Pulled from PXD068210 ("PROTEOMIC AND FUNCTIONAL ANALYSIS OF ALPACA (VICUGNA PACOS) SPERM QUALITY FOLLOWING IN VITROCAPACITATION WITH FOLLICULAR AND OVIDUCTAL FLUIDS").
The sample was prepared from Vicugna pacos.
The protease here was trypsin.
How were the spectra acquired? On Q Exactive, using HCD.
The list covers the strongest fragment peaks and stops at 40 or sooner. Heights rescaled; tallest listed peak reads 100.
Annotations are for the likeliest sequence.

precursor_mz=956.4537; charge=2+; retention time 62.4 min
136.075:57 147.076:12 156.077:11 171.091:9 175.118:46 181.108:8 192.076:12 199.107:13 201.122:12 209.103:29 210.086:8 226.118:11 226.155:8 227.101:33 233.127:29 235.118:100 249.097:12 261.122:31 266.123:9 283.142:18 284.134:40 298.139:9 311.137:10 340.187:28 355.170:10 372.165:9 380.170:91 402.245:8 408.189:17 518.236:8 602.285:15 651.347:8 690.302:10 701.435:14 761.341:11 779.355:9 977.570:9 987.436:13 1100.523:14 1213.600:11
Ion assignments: 147.076 y1 +Q, 284.134 y2 +H, 355.170 y3 +A, 518.236 y4 +Y, 235.118 b2 +HP, 779.355 b6, 266.123 y2-H2O, 380.170 b3-H2O, 690.302 b5-H2O, 761.341 b6-H2O, 987.436 b8-H2O, 1100.523 b9-H2O, 1213.600 b10-H2O, 181.108 int(AH-CO), 199.107 int(PE-CO), 209.103 int(AH), 227.101 int(PE), 233.127 int(PY-CO), 261.122 int(PY), 283.142 int(YF-CO), 298.139 int(APE), 311.137 int(YF), 340.187 int(PEL), 372.165 int(YAH), 408.189 int(PYF), 136.075 imm. Y
Top candidate: HPYFYAPELLYYAHQ
Reliability: fairly confident, 90%
Next best: none
Mods: none; Theoretical neutral mass: 1910.8992 Da; Mass error: -3.3 ppm; Explained intensity: 77%; Bonds covered: 6 of 14; Protein match: Albumin (ALB, A0A6I9IHM8); Species: Vicugna pacos; Cleavage: one end was not made by the enzyme; Residues the ladder does not order: H1-P2, Y3-A6, P7-Y11